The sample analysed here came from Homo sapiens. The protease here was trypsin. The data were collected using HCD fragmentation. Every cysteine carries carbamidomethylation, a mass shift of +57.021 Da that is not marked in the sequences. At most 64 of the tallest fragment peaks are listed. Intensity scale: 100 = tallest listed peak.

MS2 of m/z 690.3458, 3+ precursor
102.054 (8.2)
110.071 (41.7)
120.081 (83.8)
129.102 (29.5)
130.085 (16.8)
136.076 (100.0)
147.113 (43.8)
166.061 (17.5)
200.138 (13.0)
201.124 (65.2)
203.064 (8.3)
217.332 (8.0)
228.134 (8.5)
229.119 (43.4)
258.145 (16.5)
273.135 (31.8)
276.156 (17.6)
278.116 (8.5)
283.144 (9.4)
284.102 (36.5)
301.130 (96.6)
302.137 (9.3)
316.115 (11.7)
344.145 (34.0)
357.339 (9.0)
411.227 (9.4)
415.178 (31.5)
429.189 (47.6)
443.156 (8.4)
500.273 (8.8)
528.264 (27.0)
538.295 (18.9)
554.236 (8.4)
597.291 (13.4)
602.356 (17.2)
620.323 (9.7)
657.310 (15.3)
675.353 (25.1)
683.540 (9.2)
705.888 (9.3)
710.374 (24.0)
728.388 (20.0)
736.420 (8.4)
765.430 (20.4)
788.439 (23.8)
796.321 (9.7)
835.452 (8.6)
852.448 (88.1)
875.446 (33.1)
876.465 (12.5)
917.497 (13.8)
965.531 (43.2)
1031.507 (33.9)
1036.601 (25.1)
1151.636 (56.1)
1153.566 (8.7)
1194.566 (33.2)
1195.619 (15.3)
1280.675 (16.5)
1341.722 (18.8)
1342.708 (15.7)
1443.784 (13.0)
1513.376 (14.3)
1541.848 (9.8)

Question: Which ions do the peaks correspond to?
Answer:
| m/z | ion |
|---|---|
| 147.11 | y1 |
| 276.16 | y2 |
| 538.30 | y4 |
| 675.35 | y5 |
| 788.44 | y6 |
| 1031.51 | y8 |
| 1194.57 | y9 |
| 301.13 | b2 |
| 429.19 | b3 |
| 528.26 | b4 |
| 875.45 | b7 |
| 129.10 | y1-H2O |
| 130.09 | y1-NH3 |
| 258.15 | y2-H2O |
| 710.37 | b6-H2O |
| 273.14 | a2 |
| 200.14 | internal QV-CO |
| 201.12 | internal SL |
| 228.13 | internal QV |
| 229.12 | internal VE |
| 278.12 | internal YN |
| 102.05 | imm. E |
| 110.07 | imm. H |
| 120.08 | imm. F |
| 136.08 | imm. Y |

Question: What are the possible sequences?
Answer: YHQVSLFYNELHYVEK
P(correct): 0.99

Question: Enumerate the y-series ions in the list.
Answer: y1, y2, y4, y5, y6, y8 and y9.